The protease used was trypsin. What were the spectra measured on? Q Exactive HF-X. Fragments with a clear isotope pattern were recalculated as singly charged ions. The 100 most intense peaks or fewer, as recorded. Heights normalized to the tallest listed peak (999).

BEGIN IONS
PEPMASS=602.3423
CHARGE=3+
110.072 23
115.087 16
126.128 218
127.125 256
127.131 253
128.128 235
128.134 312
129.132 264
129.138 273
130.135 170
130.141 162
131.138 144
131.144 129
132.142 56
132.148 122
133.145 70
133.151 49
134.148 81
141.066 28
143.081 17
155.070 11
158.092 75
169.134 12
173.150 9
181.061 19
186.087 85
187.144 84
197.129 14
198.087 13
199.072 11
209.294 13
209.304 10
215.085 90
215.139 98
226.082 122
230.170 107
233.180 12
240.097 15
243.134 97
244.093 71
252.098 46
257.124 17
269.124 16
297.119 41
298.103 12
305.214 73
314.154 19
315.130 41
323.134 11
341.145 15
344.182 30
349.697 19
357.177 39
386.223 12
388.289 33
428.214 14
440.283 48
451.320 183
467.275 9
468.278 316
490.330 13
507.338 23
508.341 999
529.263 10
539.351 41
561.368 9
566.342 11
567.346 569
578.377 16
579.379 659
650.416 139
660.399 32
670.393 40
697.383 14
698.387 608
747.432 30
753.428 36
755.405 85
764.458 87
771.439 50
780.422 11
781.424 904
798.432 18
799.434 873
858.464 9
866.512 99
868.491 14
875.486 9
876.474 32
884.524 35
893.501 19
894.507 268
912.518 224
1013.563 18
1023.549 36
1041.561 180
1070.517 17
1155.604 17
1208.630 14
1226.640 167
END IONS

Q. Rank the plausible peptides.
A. (tmtpro)-YVMTLENAAGK(tmtpro)
ID confidence: 0.99

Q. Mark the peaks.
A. 451.320 y1; 508.341 y2; 579.379 y3; 650.416 y4; 764.458 y5; 893.501 y6; 468.278 b1; 567.346 b2; 698.387 b3; 799.434 b4; 912.518 b5; 1041.561 b6; 1155.604 b7; 1226.640 b8; 490.330 y2-H2O; 561.368 y3-H2O; 747.432 y5-NH3; 875.486 y6-H2O; 876.474 y6-NH3; 781.424 b4-H2O; 894.507 b5-H2O; 1023.549 b6-H2O; 1208.630 b8-H2O; 440.283 a1; 539.351 a2; 670.393 a3; 771.439 a4; 884.524 a5; 1013.563 a6; 115.087 int AA-CO; 143.081 int AA; 158.092 int NA-CO; 186.087 int NA; 187.144 int TL-CO; 197.129 int TL-H2O; 215.139 int TL; 226.082 int EN-H2O; 243.134 int LE; 244.093 int EN; 257.124 int NAA; 297.119 int ENA-H2O; 315.130 int ENA; 344.182 int TLE; 357.177 int LEN; 428.214 int LENA; 305.214 tag ion; 126.128 tag reporter; 127.125 tag reporter; 127.131 tag reporter; 128.128 tag reporter; 128.134 tag reporter; 129.132 tag reporter; 129.138 tag reporter; 130.135 tag reporter; 130.141 tag reporter; 131.138 tag reporter; 131.144 tag reporter; 132.142 tag reporter; 132.148 tag reporter; 133.145 tag reporter; 133.151 tag reporter; 134.148 tag reporter